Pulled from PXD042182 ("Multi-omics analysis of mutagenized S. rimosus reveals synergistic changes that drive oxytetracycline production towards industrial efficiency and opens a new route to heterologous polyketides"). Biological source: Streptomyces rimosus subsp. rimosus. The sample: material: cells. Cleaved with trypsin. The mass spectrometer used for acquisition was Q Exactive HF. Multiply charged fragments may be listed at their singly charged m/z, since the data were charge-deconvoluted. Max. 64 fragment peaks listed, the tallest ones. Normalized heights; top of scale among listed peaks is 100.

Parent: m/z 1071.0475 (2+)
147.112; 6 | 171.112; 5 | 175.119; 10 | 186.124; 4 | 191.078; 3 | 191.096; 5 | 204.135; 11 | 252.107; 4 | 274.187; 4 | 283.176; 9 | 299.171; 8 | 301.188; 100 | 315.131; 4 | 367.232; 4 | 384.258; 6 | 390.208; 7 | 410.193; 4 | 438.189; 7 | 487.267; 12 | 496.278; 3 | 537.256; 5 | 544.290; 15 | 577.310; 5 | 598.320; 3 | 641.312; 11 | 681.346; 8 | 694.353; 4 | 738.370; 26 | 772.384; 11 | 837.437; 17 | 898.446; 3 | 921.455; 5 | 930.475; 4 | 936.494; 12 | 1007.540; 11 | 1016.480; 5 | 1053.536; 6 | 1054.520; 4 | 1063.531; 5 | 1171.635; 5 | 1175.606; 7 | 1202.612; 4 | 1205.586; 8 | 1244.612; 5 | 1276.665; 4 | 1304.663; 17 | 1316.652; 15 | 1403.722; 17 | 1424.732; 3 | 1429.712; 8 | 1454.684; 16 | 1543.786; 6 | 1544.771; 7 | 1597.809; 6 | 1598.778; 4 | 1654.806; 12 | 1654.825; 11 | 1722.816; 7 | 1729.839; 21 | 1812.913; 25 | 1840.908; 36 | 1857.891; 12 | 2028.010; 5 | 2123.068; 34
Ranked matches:
#1 LGLGAGENLNEHVVGHGWPGK - near certain, 99%
Modified residues: none
Molecular formula: C95H145N29O28
Theoretical neutral mass: 2140.0814 Da
Explained intensity: 71%
Backbone bonds with an ion: 17 of 20
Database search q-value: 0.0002
Source protein: F420-dependent glucose-6-phosphate dehydrogenase (fgd2, A0ABY3YS27)
Protein positions: 101-121
Organism: Streptomyces rimosus
Marked peaks:
301.188	y3
1840.908	b18
738.370	y7
1812.913	a18
1729.839	y16
837.437	y8
1304.663	b13
1403.722	b14
1316.652	y12
544.290	y5
487.267	y4
1857.891	y18
936.494	y9
1654.806	y15-H2O
1654.825	b17
772.384	y14^2+
204.135	y2
283.176	y3-H2O
299.171	int(GLGA)
1205.586	b12
1429.712	y13
681.346	y6
438.189	int(GHGW)
147.112	y1
1543.786	y14
1597.809	b16
171.112	b2
2028.010	y20
1276.665	a13
186.124	y2-H2O
1202.612	y11
694.353	b8-H2O
315.131	int(GAGE)
252.107	int(GHG)
598.320	b7